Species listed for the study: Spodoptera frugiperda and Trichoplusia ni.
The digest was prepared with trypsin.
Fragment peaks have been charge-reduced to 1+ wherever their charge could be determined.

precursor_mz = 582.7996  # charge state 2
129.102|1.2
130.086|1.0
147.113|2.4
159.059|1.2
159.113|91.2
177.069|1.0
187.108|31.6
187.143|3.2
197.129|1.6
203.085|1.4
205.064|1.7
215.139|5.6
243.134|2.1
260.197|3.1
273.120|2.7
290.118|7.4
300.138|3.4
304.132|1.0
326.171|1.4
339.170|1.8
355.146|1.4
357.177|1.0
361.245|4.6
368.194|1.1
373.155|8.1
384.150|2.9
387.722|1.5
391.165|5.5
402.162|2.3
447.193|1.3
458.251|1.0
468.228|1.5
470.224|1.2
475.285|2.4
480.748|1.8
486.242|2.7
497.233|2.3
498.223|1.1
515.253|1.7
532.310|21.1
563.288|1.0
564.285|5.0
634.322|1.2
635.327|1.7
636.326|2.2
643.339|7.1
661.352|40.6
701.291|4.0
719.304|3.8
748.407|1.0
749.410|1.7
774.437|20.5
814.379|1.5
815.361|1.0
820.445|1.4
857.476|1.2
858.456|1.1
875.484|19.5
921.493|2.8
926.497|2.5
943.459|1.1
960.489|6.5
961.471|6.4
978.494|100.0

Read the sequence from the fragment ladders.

In neutral form, the 2+ precursor at m/z 582.7996 has a mass of 1163.585 Da.

y ladder, starting at 19.018 for water plus a proton, read from the C-terminus:
y1 147.113: +128.095 = K
y2 260.197: +113.084 = L/I
y3 361.245: +101.048 = T
y4 475.285: +114.040 = N
y5 532.310: +57.025 = G
y6 661.352: +129.042 = E
y7 774.437: +113.085 = L/I
y8 875.484: +101.047 = T
y9 978.494: +103.010 = C
Subtract the last y ion from the whole peptide (MH+): 186.10 = a gap, perhaps W, or S + V

b series, read from the N-terminus, starting from a proton (1.007):
b2 187.108: +186.101 = a gap, perhaps S + V
b3 290.118: +103.010 = C
b4 391.165: +101.047 = T

Reading, N- to C-terminus: <gap 186.101>CTLEGNTLK (unresolved stretches are given as masses). L = Leu or Ile.

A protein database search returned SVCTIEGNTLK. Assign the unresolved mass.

The gap of 186.101 is SV, calculated 186.100.
Calculated mass 1163.586 Da; observed 1163.585 Da.

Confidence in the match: secure, 99%
Peak annotations:
- y1-H2O, 129.102
- y1-NH3, 130.086
- y1, 147.113
- a2, 159.113
- int(CT-CO), 177.069
- b2, 187.108
- int(TI-CO), 187.143
- int(TI-H2O), 197.129
- int(VC), 203.085
- int(CT), 205.064
- int(TI), 215.139
- int(IE), 243.134
- y2, 260.197
- int(GNT), 273.120
- b3, 290.118
- int(VCT), 304.132
- y3, 361.245
- b4-H2O, 373.155
- y7²⁺, 387.722
- b4, 391.165
- int(EGNT), 402.162
- int(CTIE), 447.193
- y4, 475.285
- y9-H2O²⁺, 480.748
- b5-H2O, 486.242
- y5, 532.310
- y6-H2O, 643.339
- y6, 661.352
- y7, 774.437
- y8-H2O, 857.476
- y8-NH3, 858.456
- y8, 875.484
- y9-H2O, 960.489
- y9-NH3, 961.471
- y9, 978.494